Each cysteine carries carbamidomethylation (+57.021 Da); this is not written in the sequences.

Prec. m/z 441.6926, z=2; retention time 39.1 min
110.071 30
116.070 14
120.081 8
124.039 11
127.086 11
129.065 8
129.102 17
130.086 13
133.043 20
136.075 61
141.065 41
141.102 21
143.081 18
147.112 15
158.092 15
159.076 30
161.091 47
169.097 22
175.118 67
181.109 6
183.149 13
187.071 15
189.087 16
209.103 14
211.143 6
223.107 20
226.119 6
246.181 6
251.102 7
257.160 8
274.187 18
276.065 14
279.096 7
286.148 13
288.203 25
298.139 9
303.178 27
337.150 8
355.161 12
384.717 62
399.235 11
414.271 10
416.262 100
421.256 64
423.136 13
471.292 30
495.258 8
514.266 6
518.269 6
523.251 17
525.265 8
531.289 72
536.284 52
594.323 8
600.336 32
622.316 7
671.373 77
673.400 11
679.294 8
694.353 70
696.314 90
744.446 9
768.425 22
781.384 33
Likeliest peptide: GECDFVR
Assignment confidence: 0.99
Alternatives: n/a
PTMs: only the fixed ones
Molecular formula: C36H55N11O13S
Monoisotopic mass: 881.3702 Da
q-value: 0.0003
Taxon: Mycobacterium tuberculosis
Observed mass: 881.371 Da
Assigned peaks: y1 at 175.118, y2 at 274.187, y3 at 421.256, y4 at 536.284, y5 at 696.314, b2 at 187.071, y1-NH3 at 158.092, y2-NH3 at 257.160, y4-H2O at 518.269, y5-NH3 at 679.294, a2 at 159.076, int(CDF) at 423.136, imm(F) at 120.081, imm(C(cam)) at 133.043
Apparently also in the isolation window: LPAEGPAVK (2+, m/z 441.26): y1 at 147.112, b2 at 211.143, y2 at 246.181, y4 at 414.271, y5 at 471.292, y6 at 600.336, y7 at 671.373, y8 at 768.425

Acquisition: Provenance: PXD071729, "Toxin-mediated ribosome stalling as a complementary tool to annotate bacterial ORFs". Sample: Mycobacterium tuberculosis H37Rv. Proteins were cut into peptides with trypsin. Mass spectrometer: Orbitrap Eclipse.